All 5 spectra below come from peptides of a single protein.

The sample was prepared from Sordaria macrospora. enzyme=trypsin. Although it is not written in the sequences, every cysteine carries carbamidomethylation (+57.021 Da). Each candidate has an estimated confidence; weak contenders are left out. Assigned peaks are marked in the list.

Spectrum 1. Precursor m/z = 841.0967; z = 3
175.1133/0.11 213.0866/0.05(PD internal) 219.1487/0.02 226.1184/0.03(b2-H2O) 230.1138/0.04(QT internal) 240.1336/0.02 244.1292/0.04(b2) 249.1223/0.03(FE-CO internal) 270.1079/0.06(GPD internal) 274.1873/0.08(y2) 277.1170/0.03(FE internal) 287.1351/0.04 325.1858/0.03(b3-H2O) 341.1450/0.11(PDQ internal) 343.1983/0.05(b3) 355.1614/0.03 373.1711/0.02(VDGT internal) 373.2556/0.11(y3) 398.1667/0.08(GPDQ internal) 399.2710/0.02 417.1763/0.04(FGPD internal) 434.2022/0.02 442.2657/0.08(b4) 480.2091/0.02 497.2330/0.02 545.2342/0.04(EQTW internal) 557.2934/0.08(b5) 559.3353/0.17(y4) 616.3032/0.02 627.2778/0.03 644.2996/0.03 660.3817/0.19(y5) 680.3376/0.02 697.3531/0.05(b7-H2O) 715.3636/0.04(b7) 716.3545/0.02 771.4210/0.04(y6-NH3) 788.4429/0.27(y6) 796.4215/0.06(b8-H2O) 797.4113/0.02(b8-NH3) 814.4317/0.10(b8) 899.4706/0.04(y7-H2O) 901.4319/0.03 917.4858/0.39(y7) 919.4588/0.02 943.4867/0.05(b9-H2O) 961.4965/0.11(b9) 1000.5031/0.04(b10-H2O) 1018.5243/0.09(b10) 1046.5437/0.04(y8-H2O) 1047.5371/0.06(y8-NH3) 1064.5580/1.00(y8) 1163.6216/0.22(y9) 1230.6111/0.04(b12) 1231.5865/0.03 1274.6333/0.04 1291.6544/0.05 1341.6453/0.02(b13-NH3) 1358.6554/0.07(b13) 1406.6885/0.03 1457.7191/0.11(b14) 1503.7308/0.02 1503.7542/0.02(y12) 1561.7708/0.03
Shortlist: {"DKVVDGTVFGPDQVFEQTWVVR": "confident, 99%"}

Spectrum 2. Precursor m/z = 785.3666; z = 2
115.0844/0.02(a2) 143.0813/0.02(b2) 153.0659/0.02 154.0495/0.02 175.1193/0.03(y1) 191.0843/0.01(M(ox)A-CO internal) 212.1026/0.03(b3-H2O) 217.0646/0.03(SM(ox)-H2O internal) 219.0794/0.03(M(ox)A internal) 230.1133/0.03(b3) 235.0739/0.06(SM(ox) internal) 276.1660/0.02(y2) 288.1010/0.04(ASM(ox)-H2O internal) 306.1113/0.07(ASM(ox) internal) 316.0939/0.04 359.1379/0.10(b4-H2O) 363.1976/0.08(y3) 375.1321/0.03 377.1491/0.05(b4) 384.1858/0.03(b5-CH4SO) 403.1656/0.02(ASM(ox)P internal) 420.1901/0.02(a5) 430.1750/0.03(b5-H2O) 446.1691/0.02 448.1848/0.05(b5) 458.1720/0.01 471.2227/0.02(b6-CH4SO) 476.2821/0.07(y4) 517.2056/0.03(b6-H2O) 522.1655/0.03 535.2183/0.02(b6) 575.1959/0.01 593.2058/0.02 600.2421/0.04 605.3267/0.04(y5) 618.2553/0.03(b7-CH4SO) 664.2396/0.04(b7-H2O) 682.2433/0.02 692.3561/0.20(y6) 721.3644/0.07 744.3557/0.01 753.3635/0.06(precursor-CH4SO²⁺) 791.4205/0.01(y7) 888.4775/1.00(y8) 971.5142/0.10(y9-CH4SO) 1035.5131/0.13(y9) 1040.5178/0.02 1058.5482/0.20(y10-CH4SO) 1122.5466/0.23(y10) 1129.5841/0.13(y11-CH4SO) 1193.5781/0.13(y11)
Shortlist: {"AASM(ox)ASM(ox)PVSELSTR": "confident, 99%"}

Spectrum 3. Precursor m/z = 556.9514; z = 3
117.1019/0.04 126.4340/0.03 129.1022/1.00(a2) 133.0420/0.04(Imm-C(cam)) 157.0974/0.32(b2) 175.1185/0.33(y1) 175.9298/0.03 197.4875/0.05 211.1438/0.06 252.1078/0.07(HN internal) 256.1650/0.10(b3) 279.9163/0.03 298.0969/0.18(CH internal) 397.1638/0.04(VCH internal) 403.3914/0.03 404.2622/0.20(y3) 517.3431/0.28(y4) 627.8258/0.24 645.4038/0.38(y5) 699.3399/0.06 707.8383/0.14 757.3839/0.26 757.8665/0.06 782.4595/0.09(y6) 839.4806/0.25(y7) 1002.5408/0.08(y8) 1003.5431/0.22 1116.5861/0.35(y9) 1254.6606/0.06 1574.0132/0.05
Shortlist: {"GVVCHNYGHQLTKR": "confident, 99%"}

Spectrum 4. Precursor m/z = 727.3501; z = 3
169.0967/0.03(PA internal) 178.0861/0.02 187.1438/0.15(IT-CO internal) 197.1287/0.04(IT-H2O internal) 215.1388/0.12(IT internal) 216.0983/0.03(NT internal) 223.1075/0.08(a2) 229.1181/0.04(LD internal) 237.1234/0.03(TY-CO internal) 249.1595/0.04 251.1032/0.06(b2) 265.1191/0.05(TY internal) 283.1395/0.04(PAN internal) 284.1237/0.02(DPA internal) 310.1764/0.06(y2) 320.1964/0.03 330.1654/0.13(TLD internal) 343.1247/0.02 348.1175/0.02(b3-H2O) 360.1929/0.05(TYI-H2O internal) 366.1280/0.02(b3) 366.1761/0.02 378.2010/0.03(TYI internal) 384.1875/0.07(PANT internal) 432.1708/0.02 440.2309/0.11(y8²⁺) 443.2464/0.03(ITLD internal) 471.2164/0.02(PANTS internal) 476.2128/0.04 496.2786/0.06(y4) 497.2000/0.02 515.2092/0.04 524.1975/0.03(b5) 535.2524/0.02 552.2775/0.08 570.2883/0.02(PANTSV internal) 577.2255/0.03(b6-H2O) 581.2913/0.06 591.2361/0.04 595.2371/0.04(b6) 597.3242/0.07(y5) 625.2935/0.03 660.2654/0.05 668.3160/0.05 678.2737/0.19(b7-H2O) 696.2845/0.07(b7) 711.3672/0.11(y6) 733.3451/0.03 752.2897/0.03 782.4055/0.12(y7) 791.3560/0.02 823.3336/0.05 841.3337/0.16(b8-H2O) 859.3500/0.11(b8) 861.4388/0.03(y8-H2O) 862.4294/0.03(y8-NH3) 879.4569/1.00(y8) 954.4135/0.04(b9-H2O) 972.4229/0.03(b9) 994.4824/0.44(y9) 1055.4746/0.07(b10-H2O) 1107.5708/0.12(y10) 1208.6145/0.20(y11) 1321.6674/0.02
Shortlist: {"YSDSAATYITLDPANTSVYK": "confident, 99%"}

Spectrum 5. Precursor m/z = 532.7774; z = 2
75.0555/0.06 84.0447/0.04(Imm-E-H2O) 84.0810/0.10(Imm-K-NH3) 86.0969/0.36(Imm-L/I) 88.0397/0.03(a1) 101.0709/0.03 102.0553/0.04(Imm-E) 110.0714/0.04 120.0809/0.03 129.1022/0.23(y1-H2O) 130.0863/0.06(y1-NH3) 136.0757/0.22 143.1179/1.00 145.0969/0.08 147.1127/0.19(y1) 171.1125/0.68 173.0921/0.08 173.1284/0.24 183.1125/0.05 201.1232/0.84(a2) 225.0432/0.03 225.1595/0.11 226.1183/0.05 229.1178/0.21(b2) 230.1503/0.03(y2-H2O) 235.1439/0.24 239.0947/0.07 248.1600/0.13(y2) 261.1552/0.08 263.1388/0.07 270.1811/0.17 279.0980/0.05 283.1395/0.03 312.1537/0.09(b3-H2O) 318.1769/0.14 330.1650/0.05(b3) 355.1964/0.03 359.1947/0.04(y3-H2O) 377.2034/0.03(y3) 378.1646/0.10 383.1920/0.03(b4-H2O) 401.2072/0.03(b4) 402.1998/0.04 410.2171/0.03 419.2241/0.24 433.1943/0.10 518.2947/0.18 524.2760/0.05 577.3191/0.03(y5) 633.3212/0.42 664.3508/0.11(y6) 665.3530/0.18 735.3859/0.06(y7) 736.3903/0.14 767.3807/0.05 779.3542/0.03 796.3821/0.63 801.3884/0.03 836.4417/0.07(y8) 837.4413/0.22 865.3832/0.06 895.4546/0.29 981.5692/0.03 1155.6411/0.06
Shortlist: {"DLTASSLETK": "confident, 99%"}
Probable co-eluting peptide: GIVYDVTGNK/2 at m/z 533.28, with b2 171.1125, y2 261.1552, b3 270.1811, y3 318.1769, y4 419.2241, y5 518.2947, y6 633.3212, y7 796.3821, y8 895.4546

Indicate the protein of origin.
ZZ-type domain-containing protein (SMACR_07844, A0A8S8ZQ93).

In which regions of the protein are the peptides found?
DLTASSLETK (168-177), YSDSAATYITLDPANTSVYK (195-214), AASMASMPVSELSTR (333-347), GVVCHNYGHQLTKR (386-399), DKVVDGTVFGPDQVFEQTWVVR (773-794).

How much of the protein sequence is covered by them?
That is 81 of 1000 residues, so 8%.